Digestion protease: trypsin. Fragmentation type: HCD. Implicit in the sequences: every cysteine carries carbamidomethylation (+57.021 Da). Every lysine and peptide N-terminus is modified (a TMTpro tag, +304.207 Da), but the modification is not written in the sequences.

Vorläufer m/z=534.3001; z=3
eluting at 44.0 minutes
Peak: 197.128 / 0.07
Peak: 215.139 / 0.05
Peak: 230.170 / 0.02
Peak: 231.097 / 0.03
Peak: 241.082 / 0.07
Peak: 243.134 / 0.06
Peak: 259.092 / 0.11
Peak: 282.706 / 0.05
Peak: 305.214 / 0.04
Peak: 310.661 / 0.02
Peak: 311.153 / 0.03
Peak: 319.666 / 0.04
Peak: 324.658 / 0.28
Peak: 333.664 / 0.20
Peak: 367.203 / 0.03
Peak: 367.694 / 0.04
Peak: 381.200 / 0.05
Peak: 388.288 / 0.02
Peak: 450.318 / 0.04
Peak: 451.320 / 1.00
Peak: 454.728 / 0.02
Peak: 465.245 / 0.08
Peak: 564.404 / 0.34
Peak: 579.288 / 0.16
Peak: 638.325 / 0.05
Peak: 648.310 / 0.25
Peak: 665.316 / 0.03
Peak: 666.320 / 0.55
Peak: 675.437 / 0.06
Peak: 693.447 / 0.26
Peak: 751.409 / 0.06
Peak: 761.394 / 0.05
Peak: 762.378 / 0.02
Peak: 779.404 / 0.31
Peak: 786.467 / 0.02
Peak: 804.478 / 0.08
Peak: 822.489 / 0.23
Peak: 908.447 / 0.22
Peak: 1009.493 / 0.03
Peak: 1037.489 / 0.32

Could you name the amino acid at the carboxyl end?
K (lysine).

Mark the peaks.
* 451.320 = y1 +K
* 564.404 = y2 +I
* 282.706 = y2^2+
* 693.447 = y3 +E
* 822.489 = y4 +E
* 465.245 = b1 +C
* 579.288 = b2 +N
* 666.320 = b3 +S
* 779.404 = b4 +L
* 908.447 = b5 +E
* 1037.489 = b6 +E
* 675.437 = y3-H2O
* 804.478 = y4-H2O
* 648.310 = b3-H2O
* 761.394 = b4-H2O
* 762.378 = b4-NH3
* 638.325 = a3
* 751.409 = a4
* 1009.493 = a6
* 215.139 = internal LE-CO
* 231.097 = internal EE-CO
* 241.082 = internal EE-H2O
* 243.134 = internal LE
* 259.092 = internal EE
* 305.214 = tag ion

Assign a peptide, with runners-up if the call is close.
CNSLEEIK
Estimated confidence: 0.99

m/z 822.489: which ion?
The ion y4 gives the peak at m/z 822.489; it corresponds to the last 4 residues (EEIK), charge 1+.

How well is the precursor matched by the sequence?
Against the calculated m/z of 534.3002, the error is -0.2 ppm.

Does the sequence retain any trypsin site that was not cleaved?
Count: 0.